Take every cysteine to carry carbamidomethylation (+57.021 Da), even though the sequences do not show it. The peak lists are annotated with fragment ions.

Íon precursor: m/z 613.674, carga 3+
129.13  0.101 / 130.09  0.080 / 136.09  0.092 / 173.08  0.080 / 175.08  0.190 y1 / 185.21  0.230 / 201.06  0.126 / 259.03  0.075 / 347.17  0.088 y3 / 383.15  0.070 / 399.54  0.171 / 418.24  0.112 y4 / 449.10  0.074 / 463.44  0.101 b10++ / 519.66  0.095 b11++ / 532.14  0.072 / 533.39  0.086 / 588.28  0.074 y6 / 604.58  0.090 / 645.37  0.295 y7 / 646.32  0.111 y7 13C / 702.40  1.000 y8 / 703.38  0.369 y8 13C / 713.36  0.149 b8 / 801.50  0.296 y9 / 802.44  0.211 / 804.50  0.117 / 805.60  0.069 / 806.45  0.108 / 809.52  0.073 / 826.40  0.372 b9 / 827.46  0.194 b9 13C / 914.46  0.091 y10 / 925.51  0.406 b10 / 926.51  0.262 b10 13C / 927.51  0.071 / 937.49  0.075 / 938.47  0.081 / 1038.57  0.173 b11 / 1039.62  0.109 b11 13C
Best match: TTSAHSAGIVIVGGGLAATR
Match probability: 99%
Runners-up: -
Elemental formula: C78H135N25O26
Share of listed intensity explained: 68%
Source protein: FAD-dependent pyridine nucleotide-disulfide oxidoreductase (MSMEI_1381, I7G5J6)
Protein's organism: Mycolicibacterium smegmatis
Neutral mass: 1838.000 Da
Residues whose order the peaks leave open: T1-G8, G15-L16, A18-T19

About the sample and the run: Biological source: Mycolicibacterium smegmatis. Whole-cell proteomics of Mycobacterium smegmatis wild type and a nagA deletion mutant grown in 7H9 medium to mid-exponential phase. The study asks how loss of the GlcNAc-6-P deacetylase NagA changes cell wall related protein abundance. Sample conditions: material: whole cells; medium: Middlebrook 7H9; time: mid-exponential phase (OD600 0.8); genotype: nagA deletion mutant. The digestion used trypsin. Mass spectrometer: Orbitrap Fusion. Fragments were measured at unit resolution, so match them within 0.5 m/z.